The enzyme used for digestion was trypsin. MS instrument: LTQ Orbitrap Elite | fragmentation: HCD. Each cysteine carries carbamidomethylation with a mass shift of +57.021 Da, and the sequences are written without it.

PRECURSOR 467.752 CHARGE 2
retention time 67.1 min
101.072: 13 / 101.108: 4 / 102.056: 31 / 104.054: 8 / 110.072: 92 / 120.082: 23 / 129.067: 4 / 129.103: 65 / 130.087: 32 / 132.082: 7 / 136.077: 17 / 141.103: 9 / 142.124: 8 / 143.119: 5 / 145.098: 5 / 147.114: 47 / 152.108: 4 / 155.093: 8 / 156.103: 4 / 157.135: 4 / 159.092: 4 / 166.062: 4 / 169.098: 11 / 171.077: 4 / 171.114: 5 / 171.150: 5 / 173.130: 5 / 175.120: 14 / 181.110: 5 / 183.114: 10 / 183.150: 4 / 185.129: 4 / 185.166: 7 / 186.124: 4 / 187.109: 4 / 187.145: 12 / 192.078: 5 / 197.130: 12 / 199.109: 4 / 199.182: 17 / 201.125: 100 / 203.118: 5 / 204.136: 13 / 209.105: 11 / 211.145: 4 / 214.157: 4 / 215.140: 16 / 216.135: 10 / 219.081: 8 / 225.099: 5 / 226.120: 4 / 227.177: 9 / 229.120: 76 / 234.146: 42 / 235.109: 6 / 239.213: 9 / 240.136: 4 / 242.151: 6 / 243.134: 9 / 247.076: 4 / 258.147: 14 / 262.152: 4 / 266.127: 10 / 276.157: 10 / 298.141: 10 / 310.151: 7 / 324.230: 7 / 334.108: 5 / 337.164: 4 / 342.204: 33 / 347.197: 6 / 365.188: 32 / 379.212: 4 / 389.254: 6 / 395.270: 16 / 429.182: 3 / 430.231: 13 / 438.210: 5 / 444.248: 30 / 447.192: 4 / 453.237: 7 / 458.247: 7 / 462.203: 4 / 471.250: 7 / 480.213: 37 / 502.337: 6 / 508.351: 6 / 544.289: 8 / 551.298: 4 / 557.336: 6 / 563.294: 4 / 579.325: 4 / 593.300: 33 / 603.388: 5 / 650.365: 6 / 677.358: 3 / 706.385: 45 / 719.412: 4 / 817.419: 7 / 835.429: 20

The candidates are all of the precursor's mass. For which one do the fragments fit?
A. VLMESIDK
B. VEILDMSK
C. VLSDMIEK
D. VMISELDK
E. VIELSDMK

B = VEILDMSK. A count of matched b and y ions gives 2 for A, 9 for B, 3 for C, 2 for D and 5 for E.

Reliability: near certain
Identified fragments: 101.108 imm. K | 102.056 imm. E | 104.054 imm. M | 129.103 y1-H2O | 130.087 y1-NH3 | 147.114 y1 | 199.182 int(IL-CO) | 201.125 a2 | 215.140 int(EI-CO) | 216.135 y2-H2O | 219.081 int(MS) | 227.177 int(IL) | 229.120 b2 | 234.146 y2 | 243.134 int(EI) | 247.076 int(DM) | 334.108 int(DMS) | 342.204 b3 | 365.188 y3 | 447.192 int(LDMS) | 462.203 y4-H2O | 471.250 int(EILD) | 480.213 y4 | 593.300 y5 | 706.385 y6 | 817.419 y7-H2O | 835.429 y7